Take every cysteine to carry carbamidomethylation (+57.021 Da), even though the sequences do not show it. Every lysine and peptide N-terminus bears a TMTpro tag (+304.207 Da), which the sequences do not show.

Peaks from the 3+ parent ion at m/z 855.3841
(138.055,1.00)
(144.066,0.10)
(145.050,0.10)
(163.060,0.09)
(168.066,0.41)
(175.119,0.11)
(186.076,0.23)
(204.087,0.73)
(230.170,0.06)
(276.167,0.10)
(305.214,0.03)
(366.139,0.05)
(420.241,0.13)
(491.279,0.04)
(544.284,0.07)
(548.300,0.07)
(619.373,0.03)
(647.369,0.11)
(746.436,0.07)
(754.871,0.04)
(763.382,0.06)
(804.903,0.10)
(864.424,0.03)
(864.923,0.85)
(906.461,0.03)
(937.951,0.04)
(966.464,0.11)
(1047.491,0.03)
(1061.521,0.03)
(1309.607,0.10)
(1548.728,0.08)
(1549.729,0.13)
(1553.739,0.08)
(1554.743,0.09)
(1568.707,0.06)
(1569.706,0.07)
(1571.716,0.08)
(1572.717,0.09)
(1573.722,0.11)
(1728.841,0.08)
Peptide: DAGVVCTN[Glycan:HexNAc2Hex3Fuc1]ETR, probability 0.90
Modified residues: an N-glycan of composition HexNAc2Hex3Fuc1 on N8
Elemental formula: C95[13C]7H171N19[15N]2O52S
Mass error: +1.0 ppm
Explained intensity: 75%
Bonds covered: 8 of 10
Protein's organism: Homo sapiens
Observed mass: 2563.130 Da
Matched peaks:
- 138.055: HexNAc fragment
- 144.066: HexNAc fragment
- 168.066: HexNAc-2H2O
- 175.119: y1
- 186.076: HexNAc-H2O
- 204.087: HexNAc
- 276.167: y2
- 305.214: cleaved tag
- 366.139: HexHexNAc
- 420.241: b1
- 491.279: b2
- 548.300: b3
- 619.373: a4
- 647.369: b4
- 746.436: b5
- 763.382: Y0++
- 864.923: Y1++
- 906.461: b6
- 937.951: Y1+Fuc++
- 966.464: Y2++
- 1047.491: Y3++
- 1728.841: Y1

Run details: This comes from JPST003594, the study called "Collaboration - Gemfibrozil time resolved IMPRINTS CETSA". Species sampled: Homo sapiens. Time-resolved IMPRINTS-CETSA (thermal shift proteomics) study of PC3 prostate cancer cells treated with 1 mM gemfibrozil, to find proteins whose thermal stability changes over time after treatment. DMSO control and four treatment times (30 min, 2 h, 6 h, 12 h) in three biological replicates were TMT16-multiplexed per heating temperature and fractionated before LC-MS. Experimental condition: strain: PC3; fraction: 18. Protein cleavage by trypsin. Spectra were recorded on Q Exactive using HCD fragmentation.